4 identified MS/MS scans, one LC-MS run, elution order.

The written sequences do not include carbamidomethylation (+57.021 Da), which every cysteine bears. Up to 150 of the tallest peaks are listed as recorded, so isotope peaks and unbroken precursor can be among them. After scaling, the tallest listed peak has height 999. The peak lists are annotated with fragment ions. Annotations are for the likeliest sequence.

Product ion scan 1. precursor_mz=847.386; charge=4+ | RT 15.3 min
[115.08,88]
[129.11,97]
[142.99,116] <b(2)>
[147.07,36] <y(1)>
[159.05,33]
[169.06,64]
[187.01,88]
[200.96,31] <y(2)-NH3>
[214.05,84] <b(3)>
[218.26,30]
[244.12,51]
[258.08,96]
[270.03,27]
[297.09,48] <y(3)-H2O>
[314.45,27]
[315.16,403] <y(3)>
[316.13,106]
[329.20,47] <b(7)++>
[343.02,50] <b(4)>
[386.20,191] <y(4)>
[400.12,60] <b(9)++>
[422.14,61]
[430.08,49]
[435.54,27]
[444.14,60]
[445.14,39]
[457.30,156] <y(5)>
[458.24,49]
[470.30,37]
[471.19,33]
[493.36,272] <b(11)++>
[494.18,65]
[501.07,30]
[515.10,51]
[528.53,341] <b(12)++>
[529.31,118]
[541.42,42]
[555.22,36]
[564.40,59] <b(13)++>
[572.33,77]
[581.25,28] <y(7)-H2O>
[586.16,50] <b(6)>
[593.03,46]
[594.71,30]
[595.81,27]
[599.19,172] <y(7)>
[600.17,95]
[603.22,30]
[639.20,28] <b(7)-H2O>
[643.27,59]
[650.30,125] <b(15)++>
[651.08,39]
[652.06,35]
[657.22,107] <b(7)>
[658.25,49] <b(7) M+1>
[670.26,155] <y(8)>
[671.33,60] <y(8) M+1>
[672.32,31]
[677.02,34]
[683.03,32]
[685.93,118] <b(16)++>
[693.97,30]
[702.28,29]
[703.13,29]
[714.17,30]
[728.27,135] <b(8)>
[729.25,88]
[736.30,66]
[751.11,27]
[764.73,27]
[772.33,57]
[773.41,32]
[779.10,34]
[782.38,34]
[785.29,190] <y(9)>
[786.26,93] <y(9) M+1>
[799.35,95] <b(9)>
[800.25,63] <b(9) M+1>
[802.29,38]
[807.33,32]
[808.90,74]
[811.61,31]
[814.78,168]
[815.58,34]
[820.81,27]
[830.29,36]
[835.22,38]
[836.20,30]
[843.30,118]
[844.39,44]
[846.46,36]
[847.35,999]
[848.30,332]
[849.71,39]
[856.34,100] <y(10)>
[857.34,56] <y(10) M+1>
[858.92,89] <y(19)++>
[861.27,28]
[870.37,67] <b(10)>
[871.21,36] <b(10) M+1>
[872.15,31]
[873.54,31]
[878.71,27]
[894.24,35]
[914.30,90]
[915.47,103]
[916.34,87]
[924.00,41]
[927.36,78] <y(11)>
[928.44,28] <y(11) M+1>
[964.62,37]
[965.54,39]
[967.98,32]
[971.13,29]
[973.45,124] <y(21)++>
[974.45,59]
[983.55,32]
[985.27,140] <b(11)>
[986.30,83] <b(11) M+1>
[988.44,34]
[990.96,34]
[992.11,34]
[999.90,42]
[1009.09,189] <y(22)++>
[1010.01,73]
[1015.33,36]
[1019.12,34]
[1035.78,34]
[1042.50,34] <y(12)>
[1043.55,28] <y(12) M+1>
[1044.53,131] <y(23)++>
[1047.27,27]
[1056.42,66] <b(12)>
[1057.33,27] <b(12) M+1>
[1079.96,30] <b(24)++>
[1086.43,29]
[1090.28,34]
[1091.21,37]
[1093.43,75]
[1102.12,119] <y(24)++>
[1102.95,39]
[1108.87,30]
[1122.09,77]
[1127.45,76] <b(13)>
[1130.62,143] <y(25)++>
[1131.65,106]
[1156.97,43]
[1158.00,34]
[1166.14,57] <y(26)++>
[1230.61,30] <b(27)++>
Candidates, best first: {"AAAEDKAAAADAAGDAADNGTSKDGEDAADAAAAAPAK": "confident"}
Share of listed intensity explained: 46% | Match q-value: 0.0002 | Residues the ladder does not order: D5-K6, D18-N19, G20-D24, G25-E26, P36-A37

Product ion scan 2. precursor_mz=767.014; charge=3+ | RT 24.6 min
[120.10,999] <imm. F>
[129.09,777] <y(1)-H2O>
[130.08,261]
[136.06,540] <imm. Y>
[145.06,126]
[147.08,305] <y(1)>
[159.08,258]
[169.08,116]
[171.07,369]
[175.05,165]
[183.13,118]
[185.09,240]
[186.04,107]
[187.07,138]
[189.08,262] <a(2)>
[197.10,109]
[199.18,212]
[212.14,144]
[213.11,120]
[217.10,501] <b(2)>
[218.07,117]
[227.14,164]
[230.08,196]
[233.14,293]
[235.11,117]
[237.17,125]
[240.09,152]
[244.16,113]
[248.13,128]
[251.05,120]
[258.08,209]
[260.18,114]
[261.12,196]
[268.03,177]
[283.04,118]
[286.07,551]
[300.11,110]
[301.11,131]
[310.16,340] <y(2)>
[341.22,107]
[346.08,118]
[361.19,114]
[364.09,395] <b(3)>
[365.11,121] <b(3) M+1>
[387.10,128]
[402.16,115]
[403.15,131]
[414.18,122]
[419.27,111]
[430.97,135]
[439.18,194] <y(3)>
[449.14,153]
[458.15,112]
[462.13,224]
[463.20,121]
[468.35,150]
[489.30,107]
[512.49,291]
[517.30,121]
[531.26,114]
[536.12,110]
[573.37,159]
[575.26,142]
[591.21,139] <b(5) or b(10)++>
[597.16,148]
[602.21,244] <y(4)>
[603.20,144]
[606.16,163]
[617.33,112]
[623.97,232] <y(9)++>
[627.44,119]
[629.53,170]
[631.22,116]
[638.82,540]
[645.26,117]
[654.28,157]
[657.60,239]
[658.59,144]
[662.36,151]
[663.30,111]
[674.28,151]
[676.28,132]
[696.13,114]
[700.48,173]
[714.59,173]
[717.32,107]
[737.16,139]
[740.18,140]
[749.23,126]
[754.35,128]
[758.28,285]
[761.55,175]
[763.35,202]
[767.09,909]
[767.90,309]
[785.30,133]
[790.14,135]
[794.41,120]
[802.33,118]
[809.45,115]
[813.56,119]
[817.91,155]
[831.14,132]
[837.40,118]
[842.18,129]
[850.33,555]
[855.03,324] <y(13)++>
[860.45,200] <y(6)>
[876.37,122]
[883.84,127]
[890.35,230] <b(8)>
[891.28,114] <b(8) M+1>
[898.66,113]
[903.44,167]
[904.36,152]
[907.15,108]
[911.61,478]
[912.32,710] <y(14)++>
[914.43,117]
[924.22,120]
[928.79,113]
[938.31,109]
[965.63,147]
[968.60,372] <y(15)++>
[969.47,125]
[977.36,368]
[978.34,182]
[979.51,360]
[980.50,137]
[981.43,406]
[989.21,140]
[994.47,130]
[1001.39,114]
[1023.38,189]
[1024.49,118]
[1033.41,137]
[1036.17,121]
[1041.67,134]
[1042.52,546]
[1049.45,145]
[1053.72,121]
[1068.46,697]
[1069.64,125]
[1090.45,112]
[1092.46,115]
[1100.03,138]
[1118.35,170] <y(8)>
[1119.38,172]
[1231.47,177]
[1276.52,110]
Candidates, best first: {"TDFINGELYKEEEEYEYK": "confident"}
Share of listed intensity explained: 24% | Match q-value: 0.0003 | Residues the ladder does not order: T1-D2, G6-L8

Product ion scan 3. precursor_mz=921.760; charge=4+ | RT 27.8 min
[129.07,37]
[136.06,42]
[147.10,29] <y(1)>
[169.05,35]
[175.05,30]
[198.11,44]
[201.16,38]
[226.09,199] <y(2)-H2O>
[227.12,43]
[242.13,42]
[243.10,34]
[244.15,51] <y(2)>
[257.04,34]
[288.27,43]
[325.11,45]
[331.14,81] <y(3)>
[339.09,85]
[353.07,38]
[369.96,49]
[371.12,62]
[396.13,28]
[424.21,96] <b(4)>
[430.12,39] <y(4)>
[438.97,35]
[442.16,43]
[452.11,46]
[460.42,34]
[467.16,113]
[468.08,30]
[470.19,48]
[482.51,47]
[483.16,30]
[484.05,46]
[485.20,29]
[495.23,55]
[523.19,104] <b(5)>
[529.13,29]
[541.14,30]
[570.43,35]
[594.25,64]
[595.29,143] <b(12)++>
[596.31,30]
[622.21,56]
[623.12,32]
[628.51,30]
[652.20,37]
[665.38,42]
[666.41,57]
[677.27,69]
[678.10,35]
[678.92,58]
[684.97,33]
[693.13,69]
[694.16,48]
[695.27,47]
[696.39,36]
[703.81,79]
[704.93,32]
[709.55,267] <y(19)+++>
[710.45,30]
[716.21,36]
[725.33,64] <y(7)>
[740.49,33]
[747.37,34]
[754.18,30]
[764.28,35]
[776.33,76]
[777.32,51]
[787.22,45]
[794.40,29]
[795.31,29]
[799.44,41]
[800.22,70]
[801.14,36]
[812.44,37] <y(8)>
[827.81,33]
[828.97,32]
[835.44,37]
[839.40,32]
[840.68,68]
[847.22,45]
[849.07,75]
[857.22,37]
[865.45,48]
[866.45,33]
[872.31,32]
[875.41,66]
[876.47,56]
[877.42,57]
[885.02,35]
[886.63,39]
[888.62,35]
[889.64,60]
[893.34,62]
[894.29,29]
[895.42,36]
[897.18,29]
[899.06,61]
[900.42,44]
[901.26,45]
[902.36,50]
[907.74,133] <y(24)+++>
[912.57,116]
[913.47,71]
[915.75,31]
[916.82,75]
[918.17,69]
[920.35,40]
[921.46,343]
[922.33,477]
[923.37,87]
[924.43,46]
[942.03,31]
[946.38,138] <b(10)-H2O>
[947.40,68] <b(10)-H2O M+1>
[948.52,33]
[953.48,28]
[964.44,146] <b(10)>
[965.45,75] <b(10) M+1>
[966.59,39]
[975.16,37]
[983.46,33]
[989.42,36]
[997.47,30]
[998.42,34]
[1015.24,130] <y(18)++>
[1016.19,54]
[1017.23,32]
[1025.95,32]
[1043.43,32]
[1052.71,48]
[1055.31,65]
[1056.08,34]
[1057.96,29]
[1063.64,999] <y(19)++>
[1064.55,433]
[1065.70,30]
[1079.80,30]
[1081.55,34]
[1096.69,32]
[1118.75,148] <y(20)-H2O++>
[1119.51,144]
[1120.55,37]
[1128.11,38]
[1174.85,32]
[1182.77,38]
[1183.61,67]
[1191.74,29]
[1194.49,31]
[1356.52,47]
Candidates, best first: {"VPNLVVATVAPQLQQPPLQQHQQQQTSPVVVSPK": "probable"}
Share of listed intensity explained: 30% | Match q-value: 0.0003 | Residues the ladder does not order: V1-L4, V6-A10, P11-Q12, L13-Q15, P17-T26, P28-V30

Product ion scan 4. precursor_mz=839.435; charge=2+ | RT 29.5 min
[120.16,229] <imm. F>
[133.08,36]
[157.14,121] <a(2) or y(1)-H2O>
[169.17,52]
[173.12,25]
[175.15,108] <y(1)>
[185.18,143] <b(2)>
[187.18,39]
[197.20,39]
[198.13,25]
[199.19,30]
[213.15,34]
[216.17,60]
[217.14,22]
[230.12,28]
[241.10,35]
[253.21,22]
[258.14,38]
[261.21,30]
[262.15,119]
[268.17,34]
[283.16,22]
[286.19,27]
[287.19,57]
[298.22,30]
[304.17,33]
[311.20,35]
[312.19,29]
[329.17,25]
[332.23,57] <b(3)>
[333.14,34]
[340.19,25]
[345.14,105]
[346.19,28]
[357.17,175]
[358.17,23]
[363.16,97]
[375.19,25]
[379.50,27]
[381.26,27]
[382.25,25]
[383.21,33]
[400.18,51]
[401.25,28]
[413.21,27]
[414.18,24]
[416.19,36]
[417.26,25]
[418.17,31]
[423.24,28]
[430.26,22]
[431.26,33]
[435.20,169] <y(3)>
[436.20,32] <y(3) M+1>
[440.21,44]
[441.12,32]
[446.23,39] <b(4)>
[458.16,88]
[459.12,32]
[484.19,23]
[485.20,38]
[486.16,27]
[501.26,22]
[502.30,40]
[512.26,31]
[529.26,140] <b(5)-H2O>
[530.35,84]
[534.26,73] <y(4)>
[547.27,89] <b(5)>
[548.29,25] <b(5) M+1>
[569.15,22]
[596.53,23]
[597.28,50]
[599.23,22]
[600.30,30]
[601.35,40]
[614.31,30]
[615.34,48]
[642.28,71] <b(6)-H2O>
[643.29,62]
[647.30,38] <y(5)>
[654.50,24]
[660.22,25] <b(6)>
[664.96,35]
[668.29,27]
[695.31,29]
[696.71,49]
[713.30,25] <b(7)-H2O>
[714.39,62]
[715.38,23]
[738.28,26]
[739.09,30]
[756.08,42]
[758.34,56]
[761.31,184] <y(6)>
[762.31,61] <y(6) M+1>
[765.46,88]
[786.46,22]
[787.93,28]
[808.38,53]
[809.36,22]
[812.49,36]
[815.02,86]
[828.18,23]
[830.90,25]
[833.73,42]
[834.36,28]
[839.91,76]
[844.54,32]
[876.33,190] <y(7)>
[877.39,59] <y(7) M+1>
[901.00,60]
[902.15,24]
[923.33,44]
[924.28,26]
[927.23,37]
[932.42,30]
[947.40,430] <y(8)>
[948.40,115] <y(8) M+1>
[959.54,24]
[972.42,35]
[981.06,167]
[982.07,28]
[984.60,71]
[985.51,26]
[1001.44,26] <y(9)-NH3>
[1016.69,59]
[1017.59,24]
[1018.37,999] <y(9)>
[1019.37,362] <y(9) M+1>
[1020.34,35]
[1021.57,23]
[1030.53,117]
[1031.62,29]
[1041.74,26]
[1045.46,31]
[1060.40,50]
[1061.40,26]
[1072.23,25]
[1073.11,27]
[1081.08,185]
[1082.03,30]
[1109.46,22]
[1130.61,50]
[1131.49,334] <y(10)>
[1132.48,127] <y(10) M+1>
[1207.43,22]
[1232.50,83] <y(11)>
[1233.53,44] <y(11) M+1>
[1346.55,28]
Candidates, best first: {"ALFNTIAADNLVMER": "confident"}
Share of listed intensity explained: 47% | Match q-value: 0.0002 | Residues the ladder does not order: A1-L2, M13-E14

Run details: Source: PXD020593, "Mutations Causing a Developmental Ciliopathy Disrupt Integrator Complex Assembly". The study's record names Drosophila melanogaster and Homo sapiens. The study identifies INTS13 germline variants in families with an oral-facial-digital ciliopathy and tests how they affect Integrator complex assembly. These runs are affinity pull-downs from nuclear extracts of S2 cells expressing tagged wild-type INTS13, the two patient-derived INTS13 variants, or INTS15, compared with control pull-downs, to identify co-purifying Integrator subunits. Proteolysis: trypsin. Instrument: Orbitrap Fusion. Fragment tolerance: 0.5 m/z.